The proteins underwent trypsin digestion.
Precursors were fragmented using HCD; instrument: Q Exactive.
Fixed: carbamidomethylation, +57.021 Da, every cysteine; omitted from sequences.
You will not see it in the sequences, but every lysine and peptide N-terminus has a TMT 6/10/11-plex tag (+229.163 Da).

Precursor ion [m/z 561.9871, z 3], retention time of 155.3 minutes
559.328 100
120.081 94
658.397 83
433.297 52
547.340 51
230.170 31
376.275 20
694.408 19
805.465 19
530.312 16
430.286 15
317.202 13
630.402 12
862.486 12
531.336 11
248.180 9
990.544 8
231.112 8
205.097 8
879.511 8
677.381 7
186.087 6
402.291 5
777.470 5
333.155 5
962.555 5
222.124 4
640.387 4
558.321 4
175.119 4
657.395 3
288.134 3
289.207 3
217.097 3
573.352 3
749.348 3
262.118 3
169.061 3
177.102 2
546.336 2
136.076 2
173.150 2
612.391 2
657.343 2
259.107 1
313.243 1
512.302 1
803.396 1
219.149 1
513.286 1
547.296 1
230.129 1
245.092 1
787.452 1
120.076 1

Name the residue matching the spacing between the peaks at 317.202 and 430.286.
The observed gap, 113.084, agrees with the residue mass of leucine or isoleucine (L/I), 113.084.

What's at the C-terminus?
K = lysine.

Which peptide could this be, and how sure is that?
SIEVFGQFNGK - 99%

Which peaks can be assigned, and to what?
120.081: immonium F
177.102: int FG-CO
186.087: int GQ
205.097: int FG
230.170: intact tag
262.118: int FN
289.207: a(1)
317.202: b(1)
333.155: int FGQ
376.275: y(1)
402.291: a(2)
430.286: b(2)
433.297: y(2)
530.312: y(3)-NH3
531.336: a(3)
547.340: y(3)
559.328: b(3)
630.402: a(4)
640.387: b(4)-H2O
658.397: b(4)
677.381: y(4)-NH3
694.408: y(4)
777.470: a(5)
787.452: b(5)-H2O
805.465: b(5)
862.486: b(6)
962.555: a(7)
990.544: b(7)

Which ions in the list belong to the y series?
y1, y2, y3 and y4.

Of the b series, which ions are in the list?
b1, b2, b3, b4, b5, b6 and b7.